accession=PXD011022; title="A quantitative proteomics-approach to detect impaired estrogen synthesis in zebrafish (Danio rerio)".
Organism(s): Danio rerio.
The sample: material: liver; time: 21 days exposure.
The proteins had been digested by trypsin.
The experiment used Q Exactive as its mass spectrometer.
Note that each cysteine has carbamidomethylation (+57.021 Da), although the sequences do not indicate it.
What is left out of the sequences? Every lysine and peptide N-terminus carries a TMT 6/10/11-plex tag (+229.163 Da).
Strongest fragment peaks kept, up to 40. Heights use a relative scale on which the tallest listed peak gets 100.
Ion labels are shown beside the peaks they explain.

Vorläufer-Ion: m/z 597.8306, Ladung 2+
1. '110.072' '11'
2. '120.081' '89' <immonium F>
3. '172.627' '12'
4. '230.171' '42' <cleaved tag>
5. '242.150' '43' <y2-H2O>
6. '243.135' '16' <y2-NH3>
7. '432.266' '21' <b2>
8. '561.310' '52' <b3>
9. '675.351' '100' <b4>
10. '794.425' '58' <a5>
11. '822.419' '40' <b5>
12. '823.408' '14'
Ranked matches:
1. TTENFLQL (confidence 99%)
Precursor mass error: -2.4 ppm | Matched intensity: 93% | From protein: Peptidyl-prolyl cis-trans isomerase (ppib, Q6PBW4) | Organism: Danio rerio | Neutral mass: 1193.647 Da | Peptide ends: one end was not made by the enzyme | Residues whose order the peaks leave open: T1-T2, L6-L8